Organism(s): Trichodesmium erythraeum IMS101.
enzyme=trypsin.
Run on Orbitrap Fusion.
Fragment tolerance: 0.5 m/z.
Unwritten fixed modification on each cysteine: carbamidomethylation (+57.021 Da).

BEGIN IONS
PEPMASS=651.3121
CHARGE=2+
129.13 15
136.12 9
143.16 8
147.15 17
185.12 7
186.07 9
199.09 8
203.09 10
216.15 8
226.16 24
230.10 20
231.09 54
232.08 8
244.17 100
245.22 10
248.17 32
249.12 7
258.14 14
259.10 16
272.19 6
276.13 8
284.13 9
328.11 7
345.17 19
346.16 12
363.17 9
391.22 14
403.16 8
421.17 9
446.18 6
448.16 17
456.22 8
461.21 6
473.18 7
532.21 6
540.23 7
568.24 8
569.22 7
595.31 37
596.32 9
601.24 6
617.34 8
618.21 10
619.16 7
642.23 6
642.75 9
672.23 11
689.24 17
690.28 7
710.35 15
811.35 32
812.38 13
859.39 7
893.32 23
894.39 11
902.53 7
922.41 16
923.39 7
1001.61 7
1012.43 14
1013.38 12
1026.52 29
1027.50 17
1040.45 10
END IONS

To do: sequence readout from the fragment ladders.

Precursor record: m/z 651.3121 | charge 2+ | neutral mass 1300.610 Da.

y series, C-terminal end first, starting from the mass of water plus a proton (19.018):
y1 147.15: +128.13 = K/Q
y2 244.17: +97.02 = P
y3 391.22: +147.05 = F
y4 448.16: +56.94 = G
y5 595.31: +147.15 = F
y6 710.35: +115.04 = D
y7 811.35: +101.00 = T
y9 1026.52: +215.17 = a gap that fits K/Q + S, or N + T (order open)
Step from the final y ion to the whole peptide (MH+): 275.10 = a gap that fits C(+57.02) + D, or F + K/Q, or K/Q + M(+15.99) (order open)

b ions, from the N-terminus, starting at a proton (1.007):
b2 276.13: +275.12 = a gap that fits C(+57.02) + D, or F + K/Q, or K/Q + M(+15.99) (order open)
b3 363.17: +87.04 = S

b 363.17 plus y 811.35 differs from the neutral mass plus two protons by 128.10 = K/Q

What the steps support is {275.12}S(K/Q)TDFGFP(K/Q); they leave the rest open.

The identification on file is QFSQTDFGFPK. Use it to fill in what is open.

QF accounts for the 275.12 gap (calc. 275.127).
Total: 1300.609 Da calculated, 1300.610 Da from the precursor.

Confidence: 99%
Assigned peaks: 129.13 (y1-H2O) | 147.15 (y1) | 226.16 (y2-H2O) | 244.17 (y2) | 248.17 (a2) | 258.14 (b2-H2O) | 259.10 (b2-NH3) | 276.13 (b2) | 345.17 (b3-H2O) | 363.17 (b3) | 391.22 (y3) | 448.16 (y4) | 461.21 (y8-H2O^2) | 473.18 (b4-H2O) | 595.31 (y5) | 596.32 (y5 M+1) | 642.23 (precursor-H2O^2) | 689.24 (b6-H2O) | 710.35 (y6) | 811.35 (y7) | 812.38 (y7 M+1) | 893.32 (b8-H2O) | 922.41 (y8-NH3) | 923.39 (y8-NH3 M+1) | 1026.52 (y9) | 1027.50 (y9 M+1) | 1040.45 (b9-H2O)